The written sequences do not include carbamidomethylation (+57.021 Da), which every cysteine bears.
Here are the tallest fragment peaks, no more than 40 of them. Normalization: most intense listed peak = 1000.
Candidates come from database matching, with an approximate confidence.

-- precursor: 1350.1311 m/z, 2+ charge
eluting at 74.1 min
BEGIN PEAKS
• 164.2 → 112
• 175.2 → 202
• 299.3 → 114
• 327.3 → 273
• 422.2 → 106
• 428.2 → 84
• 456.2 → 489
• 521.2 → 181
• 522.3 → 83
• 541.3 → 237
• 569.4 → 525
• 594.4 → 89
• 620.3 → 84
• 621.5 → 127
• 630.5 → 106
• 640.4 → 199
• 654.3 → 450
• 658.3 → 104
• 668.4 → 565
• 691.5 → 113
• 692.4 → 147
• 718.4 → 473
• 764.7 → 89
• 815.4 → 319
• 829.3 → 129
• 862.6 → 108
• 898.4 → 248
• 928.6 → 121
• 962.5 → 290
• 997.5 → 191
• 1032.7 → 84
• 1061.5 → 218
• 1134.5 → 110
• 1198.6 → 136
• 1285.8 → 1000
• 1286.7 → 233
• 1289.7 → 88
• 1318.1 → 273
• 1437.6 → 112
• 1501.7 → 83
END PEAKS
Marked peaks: none
Plausible peptides: no reliable match

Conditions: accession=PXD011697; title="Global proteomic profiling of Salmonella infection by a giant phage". The sample under study is from Salmonella phage SPN3US. For digestion, trypsin was used. Instrument = Orbitrap Fusion Lumos. Fragment masses are of low resolution, good to about 0.5 m/z.